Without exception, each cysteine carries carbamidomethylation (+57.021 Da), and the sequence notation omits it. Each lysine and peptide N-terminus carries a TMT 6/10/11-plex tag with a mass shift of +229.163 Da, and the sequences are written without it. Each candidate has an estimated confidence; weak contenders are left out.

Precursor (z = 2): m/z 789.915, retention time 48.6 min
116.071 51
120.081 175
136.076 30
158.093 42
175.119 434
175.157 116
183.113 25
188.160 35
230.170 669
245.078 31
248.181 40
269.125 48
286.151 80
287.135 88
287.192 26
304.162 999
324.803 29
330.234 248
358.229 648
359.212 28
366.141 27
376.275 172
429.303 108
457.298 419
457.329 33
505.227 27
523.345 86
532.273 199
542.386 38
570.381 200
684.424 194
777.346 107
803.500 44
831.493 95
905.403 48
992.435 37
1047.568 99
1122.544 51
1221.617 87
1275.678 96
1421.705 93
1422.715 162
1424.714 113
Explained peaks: 304.162: y2 | 230.170: intact tag | 358.229: b1 | 175.119: y1 | 457.298: b2 | 330.234: a1 | 570.381: b3 | 532.273: y4 | 684.424: b4 | 120.081: immonium F | 429.303: a2 | 1047.568: b7 | 1275.678: b9 | 831.493: b5 | 287.135: y2-NH3 | 1221.617: y10 | 286.151: y2-H2O | 1122.544: y9 | 803.500: a5 | 158.093: y1-NH3 | 542.386: a3 | 992.435: y8-NH3 | 245.078: int DE
Assignment: QVINFTDLDER (99%)
Mods: only the fixed ones; Elemental formula: C66[13C]4H112N17[15N]O23; Calculated monoisotopic mass: 1577.8252 Da; Intensity explained: 80%; Backbone bonds with an ion: 8 of 10; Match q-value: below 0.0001; Source protein: Pericentriolar material 1 protein isoform X1 (pcm1, A0AC58GAP5); Stretches of unproven order: T6-D7, L8-D9

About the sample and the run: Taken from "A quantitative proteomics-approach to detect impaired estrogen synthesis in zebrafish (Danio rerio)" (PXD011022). organism=Danio rerio. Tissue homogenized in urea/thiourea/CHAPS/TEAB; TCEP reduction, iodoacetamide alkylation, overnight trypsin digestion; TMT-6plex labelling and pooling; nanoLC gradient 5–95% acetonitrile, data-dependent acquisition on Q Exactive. Digest: trypsin. Recorded on Q Exactive.